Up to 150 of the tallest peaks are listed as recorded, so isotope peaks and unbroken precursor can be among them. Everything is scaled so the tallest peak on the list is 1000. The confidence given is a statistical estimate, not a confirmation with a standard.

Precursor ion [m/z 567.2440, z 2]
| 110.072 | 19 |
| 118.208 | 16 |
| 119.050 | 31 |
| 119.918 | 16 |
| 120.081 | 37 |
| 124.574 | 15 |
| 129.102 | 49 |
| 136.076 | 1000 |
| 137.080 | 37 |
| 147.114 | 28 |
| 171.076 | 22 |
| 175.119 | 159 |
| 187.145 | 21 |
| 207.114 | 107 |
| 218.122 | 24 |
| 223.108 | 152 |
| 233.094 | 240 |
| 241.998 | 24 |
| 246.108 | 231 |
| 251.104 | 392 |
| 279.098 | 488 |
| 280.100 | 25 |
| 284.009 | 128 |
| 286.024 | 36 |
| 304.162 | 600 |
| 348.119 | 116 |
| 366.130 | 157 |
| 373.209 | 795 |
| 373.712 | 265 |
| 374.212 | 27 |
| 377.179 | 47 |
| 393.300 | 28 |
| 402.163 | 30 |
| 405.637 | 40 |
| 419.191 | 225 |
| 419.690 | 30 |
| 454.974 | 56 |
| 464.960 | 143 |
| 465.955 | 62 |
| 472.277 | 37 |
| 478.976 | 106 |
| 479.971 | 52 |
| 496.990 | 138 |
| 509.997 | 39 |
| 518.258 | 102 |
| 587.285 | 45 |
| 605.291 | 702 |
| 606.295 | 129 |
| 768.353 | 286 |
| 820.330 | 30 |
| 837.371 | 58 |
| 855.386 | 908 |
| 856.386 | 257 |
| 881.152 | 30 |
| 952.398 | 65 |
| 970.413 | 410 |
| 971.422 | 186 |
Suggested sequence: YDSYSVDER [0.99]
Mods: none; Elemental formula: C48H68N12O20; Explained intensity: 67%; Bond coverage: 8 of 8; Species: Homo sapiens; Neutral mass: 1132.473 Da; Stretches of unproven order: none
Annotation:
Y immonium 136.076
Y immonium iso1 137.080
y1 175.119
a2 251.104
b2 279.098
b2 iso1 280.100
y2 304.162
b3-H2O 348.119
b3 366.130
y3-NH3 402.163
y3 419.191
y4 518.258
y5-H2O 587.285
y5 605.291
y5 iso1 606.295
y6 768.353
y7-H2O 837.371
y7 855.386
y7 iso1 856.386
y8-H2O 952.398
y8 970.413
y8 iso1 971.422

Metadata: The material is from Homo sapiens. Precursor fragmentation: HCD.